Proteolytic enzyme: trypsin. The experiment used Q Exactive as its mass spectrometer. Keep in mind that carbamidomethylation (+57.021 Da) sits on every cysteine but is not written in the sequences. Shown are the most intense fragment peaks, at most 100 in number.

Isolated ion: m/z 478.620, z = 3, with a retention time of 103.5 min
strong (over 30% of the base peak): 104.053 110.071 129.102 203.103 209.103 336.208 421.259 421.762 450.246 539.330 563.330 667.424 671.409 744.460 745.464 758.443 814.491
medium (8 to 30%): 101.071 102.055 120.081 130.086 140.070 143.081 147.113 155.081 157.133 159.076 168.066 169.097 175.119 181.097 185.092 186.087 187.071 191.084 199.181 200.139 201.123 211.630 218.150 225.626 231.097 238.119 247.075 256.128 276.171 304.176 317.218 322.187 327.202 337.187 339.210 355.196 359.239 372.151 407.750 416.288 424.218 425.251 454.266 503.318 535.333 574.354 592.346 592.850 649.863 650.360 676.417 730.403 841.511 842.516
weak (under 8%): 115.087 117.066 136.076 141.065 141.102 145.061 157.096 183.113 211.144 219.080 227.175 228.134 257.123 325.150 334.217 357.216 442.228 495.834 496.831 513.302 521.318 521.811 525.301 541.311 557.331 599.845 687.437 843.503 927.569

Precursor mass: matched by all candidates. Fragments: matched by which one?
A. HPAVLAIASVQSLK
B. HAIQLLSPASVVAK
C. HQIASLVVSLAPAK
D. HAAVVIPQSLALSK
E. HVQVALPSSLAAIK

B, i.e. HAIQLLSPASVVAK. Matched b and y ions stand at 2 for A, 15 for B, 5 for C, 3 for D and 2 for E.

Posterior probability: 0.99
Fragment assignments: 563.33 b5 | 450.25 b4 | 129.10 y1-H2O | 671.41 y7 | 336.21 y7(2+) | 209.10 b2 | 758.44 y8 | 110.07 Imm-H | 200.14 y2-H2O | 147.11 y1 | 574.35 y6 | 317.22 y3 | 322.19 b3 | 535.33 a5 | 355.20 int. PASV | 256.13 int. SPA | 503.32 y5 | 225.63 b4(2+) | 218.15 y2 | 454.27 int. PASVV | 416.29 y4 | 101.07 Imm-Q | 130.09 y1-NH3 | 304.18 b3-H2O | 676.42 b6 | 238.12 int. SPA-H2O | 201.12 y2-NH3 | 327.20 y7-H2O(2+) | 557.33 y6-NH3 | 599.85 b12-H2O(2+) | 357.22 int. ASVV | 525.30 int. PASVVA